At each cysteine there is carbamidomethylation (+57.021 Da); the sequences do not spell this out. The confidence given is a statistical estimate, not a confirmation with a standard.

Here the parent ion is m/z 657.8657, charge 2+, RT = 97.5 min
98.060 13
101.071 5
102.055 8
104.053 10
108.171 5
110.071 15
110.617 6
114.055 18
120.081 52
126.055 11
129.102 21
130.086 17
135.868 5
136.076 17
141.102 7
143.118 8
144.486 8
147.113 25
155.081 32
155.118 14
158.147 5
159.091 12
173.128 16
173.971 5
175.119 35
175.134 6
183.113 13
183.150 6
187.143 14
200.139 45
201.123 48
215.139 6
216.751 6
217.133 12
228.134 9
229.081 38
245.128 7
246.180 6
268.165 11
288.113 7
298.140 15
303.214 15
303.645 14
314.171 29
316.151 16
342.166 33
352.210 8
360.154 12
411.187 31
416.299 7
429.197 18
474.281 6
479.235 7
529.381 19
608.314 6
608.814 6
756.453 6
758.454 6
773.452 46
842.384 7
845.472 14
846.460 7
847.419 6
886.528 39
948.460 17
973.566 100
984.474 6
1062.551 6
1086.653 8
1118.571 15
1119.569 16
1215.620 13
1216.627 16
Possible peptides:
#1 (+42.01)-ADISLDELIRK: 99%
Modified residues: acetylation on the N-terminus; Chemical formula: C57H99N15O20; Monoisotopic mass: 1313.7191 Da; Precursor mass error: -1.7 ppm; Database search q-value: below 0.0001; From protein: Polymerase delta-interacting protein 3 (POLDIP3, Q9BY77); Location: 2-12; Organism: Homo sapiens
Fragment annotation: 102.055 (imm(E)) | 114.055 (b1) | 129.102 (y1-H2O) | 130.086 (y1-NH3) | 147.113 (y1) | 229.081 (b2) | 298.140 (int. DIS-H2O) | 303.214 (y2) | 314.171 (a3) | 316.151 (int. DIS) | 342.166 (b3) | 411.187 (b4-H2O) | 416.299 (y3) | 429.197 (b4) | 529.381 (y4) | 773.452 (y6) | 886.528 (y7) | 973.566 (y8) | 1086.653 (y9)

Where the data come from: The study covers Caenorhabditis elegans and Homo sapiens. Proteins were cut into peptides with trypsin. The measurements used Q Exactive HF as the mass spectrometer and HCD for fragmentation.